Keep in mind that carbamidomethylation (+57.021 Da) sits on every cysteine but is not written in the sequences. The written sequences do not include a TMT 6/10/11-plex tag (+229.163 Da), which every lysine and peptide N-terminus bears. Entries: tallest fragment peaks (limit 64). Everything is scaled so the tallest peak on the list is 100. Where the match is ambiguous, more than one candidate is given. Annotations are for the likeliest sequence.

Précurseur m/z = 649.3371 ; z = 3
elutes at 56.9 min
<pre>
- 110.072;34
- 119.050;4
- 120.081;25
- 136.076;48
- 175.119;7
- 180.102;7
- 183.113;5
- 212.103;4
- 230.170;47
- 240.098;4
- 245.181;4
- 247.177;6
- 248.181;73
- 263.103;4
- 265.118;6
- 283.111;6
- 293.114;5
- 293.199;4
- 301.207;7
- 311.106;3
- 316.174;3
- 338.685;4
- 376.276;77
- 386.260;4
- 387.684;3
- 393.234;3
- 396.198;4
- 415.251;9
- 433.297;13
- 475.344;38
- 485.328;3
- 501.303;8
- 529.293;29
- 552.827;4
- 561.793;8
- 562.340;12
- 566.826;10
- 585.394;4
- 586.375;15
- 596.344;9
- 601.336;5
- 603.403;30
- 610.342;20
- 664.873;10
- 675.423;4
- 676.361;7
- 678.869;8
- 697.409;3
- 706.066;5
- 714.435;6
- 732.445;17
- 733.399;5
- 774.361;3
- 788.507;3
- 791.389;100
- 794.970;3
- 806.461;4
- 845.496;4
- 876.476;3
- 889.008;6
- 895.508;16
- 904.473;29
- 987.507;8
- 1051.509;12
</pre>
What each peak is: [(791.389, "b5"), (376.276, "y1"), (136.076, "imm. Y"), (230.170, "intact tag"), (475.344, "y2"), (603.403, "y3"), (529.293, "b3"), (904.473, "b6"), (120.081, "imm. F"), (732.445, "y4"), (895.508, "y5"), (586.375, "y3-NH3"), (1051.509, "b7"), (415.251, "b2"), (987.507, "b7-CH4SO"), (501.303, "a3"), (676.361, "b4"), (301.207, "b1"), (714.435, "y4-H2O"), (265.118, "int. YE-CO"), (283.111, "int. M[Oxidation]Y-CO"), (293.114, "int. YE"), (585.394, "y3-H2O"), (263.103, "int. FD"), (774.361, "b5-NH3"), (876.476, "a6"), (311.106, "int. M[Oxidation]Y")]
Potential peptides:
1) ANNFDLM[Oxidation]YEQVK, almost certain
Modifications: oxidation on M7
Elemental formula: C81[13C]8H138N18[15N]2O26S
Matched intensity: 64%
Order not shown by the fragments: none

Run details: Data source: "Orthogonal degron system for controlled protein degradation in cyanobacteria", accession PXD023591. This sample is of Synechococcus elongatus PCC 7942 = FACHB-805 origin. Experimental condition: strain: PCC 7942; method: TMT labelling, nanoLC-MS/MS Q Exactive HF-X, HCD DDA; mixed conditions: uninduced, 2 h induced, 4 h induced degron system (3 replicates each). The digesting enzyme was trypsin.